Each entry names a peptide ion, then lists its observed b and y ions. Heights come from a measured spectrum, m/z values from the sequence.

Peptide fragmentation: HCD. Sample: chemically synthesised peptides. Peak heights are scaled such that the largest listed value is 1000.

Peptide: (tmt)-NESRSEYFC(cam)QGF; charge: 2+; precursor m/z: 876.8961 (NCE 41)
166.086;1000 y1
223.108;259 y2
344.213;833 b1
466.735;944 b6++
473.256;871 b2
548.267;500 b7++
560.288;426 b3
621.801;444 b8++
701.817;407 b9++
716.389;185 b4
765.846;222 b10++
932.464;333 b6
1095.527;167 b7
1280.536;278 y10

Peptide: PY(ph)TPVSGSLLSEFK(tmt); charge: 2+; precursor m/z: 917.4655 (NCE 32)
341.090;810 b2
376.276;570 y1
442.137;1000 b3
523.344;180 y2
638.259;430 b5
652.387;140 y3
696.900;210 y11++
739.419;470 y4
747.424;70 y12++
852.503;300 y5
965.587;160 y6
1052.619;80 y7
1109.640;270 y8
1196.672;750 y9
1392.794;500 y11
1493.841;140 y12

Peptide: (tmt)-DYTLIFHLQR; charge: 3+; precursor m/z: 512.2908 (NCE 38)
175.119;260 y1
277.164;580 y4++
303.178;220 y2
345.197;160 b1
350.698;210 y5++
407.240;30 y6++
416.262;640 y3
463.782;10 y7++
508.260;320 b2
553.320;760 y4
560.305;20 b7++
609.308;1000 b3
700.389;820 y5
722.392;920 b4
813.473;180 y6
835.476;270 b5
926.557;30 y7
982.545;70 b6

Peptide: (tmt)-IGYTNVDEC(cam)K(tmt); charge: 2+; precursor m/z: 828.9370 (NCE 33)
343.254;1000 b1
376.276;470 y1
400.276;510 b2
536.306;540 y2
563.339;420 b3
664.387;220 b4
665.349;920 y3
778.430;320 b5
780.376;440 y4
877.498;190 b6
879.444;160 y5
992.525;550 b7
993.487;310 y6
1094.535;240 y7
1121.568;130 b8
1257.598;70 y8
1281.598;60 b9
1314.620;450 y9

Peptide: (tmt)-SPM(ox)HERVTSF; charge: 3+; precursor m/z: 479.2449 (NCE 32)
166.086;1000 y1
253.118;350 y2
305.171;20 y5++
317.202;410 b1
349.678;70 b4++
414.200;70 b5++
414.255;40 b2
438.222;230 y7++
492.250;250 b6++
541.784;100 b7++
561.290;360 b3
592.308;440 b8++
609.336;350 y5
635.824;460 b9++
698.349;30 b4
738.378;830 y6
875.437;620 y7

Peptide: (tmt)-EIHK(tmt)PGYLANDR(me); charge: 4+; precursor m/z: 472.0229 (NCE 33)
189.135;140 y1
304.162;20 y2
305.182;200 b3++
322.876;120 b4+++
355.227;30 b5+++
359.213;110 b1
374.234;190 b6+++
418.204;140 y3
428.589;160 b7+++
460.235;220 y8++
466.283;120 b8+++
483.810;1000 b4++
489.242;410 y4
560.848;50 b6++
602.326;180 y5
609.356;60 b3
638.864;110 y9++
642.379;100 b7++
698.921;20 b8++
765.389;70 y6
822.410;150 y7
919.463;140 y8